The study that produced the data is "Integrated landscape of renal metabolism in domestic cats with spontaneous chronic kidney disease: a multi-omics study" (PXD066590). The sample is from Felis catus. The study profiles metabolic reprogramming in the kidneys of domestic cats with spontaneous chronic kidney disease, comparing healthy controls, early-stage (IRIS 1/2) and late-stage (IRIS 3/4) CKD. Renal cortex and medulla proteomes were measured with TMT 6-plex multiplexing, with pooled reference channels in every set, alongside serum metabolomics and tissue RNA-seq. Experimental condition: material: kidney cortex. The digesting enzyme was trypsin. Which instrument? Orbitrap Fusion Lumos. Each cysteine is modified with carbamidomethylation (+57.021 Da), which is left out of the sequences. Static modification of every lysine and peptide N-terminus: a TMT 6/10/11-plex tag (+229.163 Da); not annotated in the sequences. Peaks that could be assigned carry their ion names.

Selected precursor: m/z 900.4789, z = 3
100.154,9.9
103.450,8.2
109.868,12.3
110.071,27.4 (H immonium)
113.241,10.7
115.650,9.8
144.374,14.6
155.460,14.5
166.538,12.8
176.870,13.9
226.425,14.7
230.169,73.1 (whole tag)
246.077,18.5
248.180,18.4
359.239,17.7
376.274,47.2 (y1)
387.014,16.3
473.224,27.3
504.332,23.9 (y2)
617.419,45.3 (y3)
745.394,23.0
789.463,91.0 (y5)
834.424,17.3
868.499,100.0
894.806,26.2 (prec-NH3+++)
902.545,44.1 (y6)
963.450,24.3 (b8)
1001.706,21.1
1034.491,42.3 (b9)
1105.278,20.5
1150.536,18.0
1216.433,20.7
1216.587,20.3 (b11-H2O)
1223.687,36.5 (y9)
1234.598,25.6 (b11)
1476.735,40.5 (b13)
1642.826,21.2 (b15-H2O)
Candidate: SGTTNESGALSLEPSHIGDLQK
Conf.: very likely, 90%
Alternative assignments: n/a
PTMs: only the fixed ones; Elemental formula: C109[13C]8H193N29[15N]2O41; Mass error: -1.1 ppm; Matched intensity: 57%; Cleavages seen: 9 of 21; From protein: Nuclear FMR1 interacting protein 2 (NUFIP2, A0ABI8AD32); Protein's organism: Felis catus; Order not fixed by the main ion series: S1-G8, L10-S11, L12-E13, P14-H16, G18-D19